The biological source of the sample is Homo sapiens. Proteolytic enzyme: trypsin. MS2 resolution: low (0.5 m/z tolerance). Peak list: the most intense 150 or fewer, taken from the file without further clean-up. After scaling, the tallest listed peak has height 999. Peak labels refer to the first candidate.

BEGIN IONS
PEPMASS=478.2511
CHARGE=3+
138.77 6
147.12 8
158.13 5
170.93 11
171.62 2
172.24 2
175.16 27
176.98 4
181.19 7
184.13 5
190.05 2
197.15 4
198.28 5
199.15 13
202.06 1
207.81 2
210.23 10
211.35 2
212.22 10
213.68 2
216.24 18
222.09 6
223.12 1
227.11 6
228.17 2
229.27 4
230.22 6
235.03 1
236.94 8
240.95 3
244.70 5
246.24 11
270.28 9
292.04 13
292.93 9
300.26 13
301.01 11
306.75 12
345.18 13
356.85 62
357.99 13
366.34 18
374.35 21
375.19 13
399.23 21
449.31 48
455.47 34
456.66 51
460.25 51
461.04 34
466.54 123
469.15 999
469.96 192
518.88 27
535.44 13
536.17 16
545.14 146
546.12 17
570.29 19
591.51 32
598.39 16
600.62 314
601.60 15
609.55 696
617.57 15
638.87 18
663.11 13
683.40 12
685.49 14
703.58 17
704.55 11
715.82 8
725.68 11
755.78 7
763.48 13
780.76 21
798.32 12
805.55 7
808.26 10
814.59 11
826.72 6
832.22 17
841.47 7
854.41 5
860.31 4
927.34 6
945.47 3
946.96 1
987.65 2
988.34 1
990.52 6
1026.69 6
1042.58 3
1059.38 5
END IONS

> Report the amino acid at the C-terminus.
Residue: arginine (R).

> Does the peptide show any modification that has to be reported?
No, nothing to report.

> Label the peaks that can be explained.
  175.16 y1
  374.35 y3
  545.14 y9²⁺
  609.55 y10²⁺
  449.31 y11³⁺
  356.85 y6-H2O²⁺
  600.62 y10-H2O²⁺

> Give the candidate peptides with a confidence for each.
- SKETQEELNKAR, 0.99